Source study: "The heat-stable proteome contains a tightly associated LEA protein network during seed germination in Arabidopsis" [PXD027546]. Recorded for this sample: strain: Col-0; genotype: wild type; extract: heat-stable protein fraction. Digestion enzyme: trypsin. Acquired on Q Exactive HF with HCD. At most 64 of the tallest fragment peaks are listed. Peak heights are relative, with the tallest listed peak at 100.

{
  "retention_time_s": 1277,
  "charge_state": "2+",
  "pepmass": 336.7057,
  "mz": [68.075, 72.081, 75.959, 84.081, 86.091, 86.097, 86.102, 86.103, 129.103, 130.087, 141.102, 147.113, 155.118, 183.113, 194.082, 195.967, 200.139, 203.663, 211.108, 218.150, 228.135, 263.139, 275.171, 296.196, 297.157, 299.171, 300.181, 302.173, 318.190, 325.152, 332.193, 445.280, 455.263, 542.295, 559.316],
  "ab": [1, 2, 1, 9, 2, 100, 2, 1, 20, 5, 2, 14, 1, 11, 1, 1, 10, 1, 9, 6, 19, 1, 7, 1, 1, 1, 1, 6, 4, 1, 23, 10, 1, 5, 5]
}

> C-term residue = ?
It is lysine (K).

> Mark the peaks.
147.113 -> y1 +K, 218.150 -> y2 +A, 275.171 -> y3 +G, 332.193 -> y4 +G, 445.280 -> y5 +I, 559.316 -> y6 +N, 228.135 -> b2 +LN, 455.263 -> b5 +IGG, 129.103 -> y1-H2O, 130.087 -> y1-NH3, 542.295 -> y6-NH3, 211.108 -> b2-NH3, 200.139 -> a2, 299.171 -> internal-IGGA, 84.081 -> imm K-NH3, 86.097 -> imm L/I

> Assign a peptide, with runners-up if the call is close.
LNIGGAK, probability 0.99

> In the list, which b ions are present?
b2 and b5.